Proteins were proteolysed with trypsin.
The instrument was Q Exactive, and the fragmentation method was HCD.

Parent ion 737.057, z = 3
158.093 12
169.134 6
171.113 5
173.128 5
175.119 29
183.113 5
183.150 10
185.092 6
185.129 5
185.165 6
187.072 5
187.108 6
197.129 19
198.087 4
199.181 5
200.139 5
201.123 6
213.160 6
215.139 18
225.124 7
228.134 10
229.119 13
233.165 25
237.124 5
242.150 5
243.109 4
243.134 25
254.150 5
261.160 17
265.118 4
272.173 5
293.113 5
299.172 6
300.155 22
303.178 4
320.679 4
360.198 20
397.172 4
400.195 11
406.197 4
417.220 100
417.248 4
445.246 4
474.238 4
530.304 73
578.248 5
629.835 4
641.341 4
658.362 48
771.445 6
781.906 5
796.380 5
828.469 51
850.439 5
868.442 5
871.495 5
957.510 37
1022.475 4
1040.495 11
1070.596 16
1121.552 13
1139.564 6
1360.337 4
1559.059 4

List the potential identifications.
LFTTYELGDVLEGLQIGGGAR
Chance of being right: 99%

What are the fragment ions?
y1-NH3 (158.093); internal LG (171.113); y1 (175.119); internal VL-CO (185.165); internal EG (187.072); internal VL (213.160); internal EL-CO (215.139); internal EL-H2O (225.124); internal IGG (228.134); a2 (233.165); internal TY-CO (237.124); internal LQ (242.150); internal GGGA (243.109); internal EL (243.134); b2 (261.160); internal TY (265.118); internal YE (293.113); internal GLQ (299.172); internal ELG (300.155); y3 (303.178); y4 (360.198); y5-NH3 (400.195); internal YEL (406.197); y5 (417.220); b4-H2O (445.246); y6 (530.304); y7-NH3 (641.341); y7 (658.362); y8 (771.445); y9 (828.469); b7-H2O (850.439); b7 (868.442); y10 (957.510); b9-H2O (1022.475); b9 (1040.495); y11 (1070.596); b10-H2O (1121.552); b10 (1139.564)

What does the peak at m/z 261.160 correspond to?
The signal at m/z 261.160 is annotated b2: the first 2 residues (LF), charge 1+.